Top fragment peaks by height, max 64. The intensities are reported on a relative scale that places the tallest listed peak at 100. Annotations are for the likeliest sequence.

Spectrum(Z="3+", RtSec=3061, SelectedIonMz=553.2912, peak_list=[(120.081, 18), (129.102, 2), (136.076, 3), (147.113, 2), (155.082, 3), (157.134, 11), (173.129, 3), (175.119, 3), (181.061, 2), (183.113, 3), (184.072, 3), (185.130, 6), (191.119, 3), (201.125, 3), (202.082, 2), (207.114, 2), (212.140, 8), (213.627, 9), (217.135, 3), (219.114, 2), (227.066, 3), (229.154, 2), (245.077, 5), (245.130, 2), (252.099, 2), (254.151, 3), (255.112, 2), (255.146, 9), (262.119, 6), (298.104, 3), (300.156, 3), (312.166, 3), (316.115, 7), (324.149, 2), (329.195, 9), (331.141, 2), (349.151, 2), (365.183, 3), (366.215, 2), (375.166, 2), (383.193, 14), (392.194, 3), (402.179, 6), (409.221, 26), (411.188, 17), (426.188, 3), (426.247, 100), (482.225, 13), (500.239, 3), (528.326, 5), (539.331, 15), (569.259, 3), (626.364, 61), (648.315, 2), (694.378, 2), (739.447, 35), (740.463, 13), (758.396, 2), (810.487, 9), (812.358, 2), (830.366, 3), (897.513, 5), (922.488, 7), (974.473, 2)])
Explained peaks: imm(F) (120.081) | internal PG (155.082) | internal AL-CO (157.134) | internal IS-CO (173.129) | y1 (175.119) | internal IS-H2O (183.113) | internal NS-H2O (184.072) | internal AL (185.130) | internal AF-CO (191.119) | internal IS (201.125) | internal NS (202.082) | y4^2+ (213.627) | internal AF (219.114) | b2-H2O (227.066) | b2 (245.077) | y2-NH3 (255.146) | internal FN (262.119) | b3-H2O (298.104) | internal DAL (300.156) | y3-NH3 (312.166) | b3 (316.115) | y3 (329.195) | internal FNS-H2O (331.141) | internal FNS (349.151) | y4-NH3 (409.221) | b4-H2O (411.188) | y4 (426.247) | b5-H2O (482.225) | b5 (500.239) | y5 (539.331) | y6 (626.364) | y7 (739.447) | y8 (810.487) | b8-H2O (830.366) | y9 (897.513)
Best hit: EDALAFNSAISLPGPR
How sure: firm
Error: +2.8 ppm
Order not fixed by the main ion series: E1-D2, L4-A5, F6-N7, G14-P15

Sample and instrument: Species of origin: Homo sapiens. Enzymatic digestion was performed using trypsin. The peptide ions were fragmented by HCD.